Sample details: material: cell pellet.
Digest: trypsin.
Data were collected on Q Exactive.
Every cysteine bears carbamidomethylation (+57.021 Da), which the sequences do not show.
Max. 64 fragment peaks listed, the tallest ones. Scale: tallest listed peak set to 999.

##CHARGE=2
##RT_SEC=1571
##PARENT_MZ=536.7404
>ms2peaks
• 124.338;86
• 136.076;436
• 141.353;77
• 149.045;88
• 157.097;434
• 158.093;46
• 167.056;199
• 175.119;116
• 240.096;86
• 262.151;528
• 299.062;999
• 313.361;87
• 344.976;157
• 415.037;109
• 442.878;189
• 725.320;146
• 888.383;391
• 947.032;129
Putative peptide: SPYGQYDSR
Probability: 0.99
Also possible: none close
Modifications: none; Mass error: +3.8 ppm; Explained intensity: 49%; Bond coverage: 4 of 8; Protein: Peptidase S8/S53 domain-containing protein (HMPREF9195_01547, A0AA87TG59); Residues: 501-509
Ions assigned:
y1	175.12
y2	262.15
y6	725.32
y7	888.38
y1-NH3	158.09
a2	157.10
immonium Y	136.08